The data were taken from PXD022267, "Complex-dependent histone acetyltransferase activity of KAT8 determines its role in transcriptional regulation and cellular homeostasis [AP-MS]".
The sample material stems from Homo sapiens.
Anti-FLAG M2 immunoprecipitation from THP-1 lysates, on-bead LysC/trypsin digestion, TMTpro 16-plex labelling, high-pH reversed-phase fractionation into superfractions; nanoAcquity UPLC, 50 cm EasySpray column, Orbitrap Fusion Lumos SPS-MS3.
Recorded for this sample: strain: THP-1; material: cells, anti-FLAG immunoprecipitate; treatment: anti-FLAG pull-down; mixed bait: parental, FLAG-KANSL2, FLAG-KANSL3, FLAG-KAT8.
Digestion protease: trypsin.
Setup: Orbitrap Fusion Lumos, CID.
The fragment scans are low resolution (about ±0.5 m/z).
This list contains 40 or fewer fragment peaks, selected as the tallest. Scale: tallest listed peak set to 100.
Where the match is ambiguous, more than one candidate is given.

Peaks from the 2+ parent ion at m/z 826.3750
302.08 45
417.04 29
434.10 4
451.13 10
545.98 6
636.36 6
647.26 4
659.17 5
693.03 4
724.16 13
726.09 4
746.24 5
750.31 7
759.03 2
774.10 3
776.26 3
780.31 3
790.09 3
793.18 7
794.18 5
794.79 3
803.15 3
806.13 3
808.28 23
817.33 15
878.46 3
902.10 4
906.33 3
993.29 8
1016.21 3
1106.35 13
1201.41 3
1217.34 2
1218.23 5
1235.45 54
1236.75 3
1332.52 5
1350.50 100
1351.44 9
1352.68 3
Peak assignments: {"302.08": "y2", "417.04": "y3", "545.98": "y4", "659.17": "y5", "774.10": "y6", "902.10": "y8", "1016.21": "y10", "1218.23": "y12", "434.10": "b1", "636.36": "b3", "693.03": "b4", "750.31": "b5", "878.46": "b7", "993.29": "b8", "1106.35": "b9", "1235.45": "b10", "1350.50": "b11", "803.15": "b6-H2O", "1217.34": "b10-H2O", "1332.52": "b11-H2O", "793.18": "a6", "817.33": "parent-H2O^2+", "1351.44": "b11 isotope"}
Candidate: [+304.2071]-ESDGGAGDLEDPW
Match probability: 99%
Other contenders: n/a
Mods: a TMTpro tag on the N-terminus; Chemical formula: C64[13C]7H103N15[15N]2O28; Monoisotopic mass: 1650.7334 Da; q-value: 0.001; Precursor neutral mass: 1650.735 Da; Residues the ladder does not order: S2-D3, A6-G7, P12-W13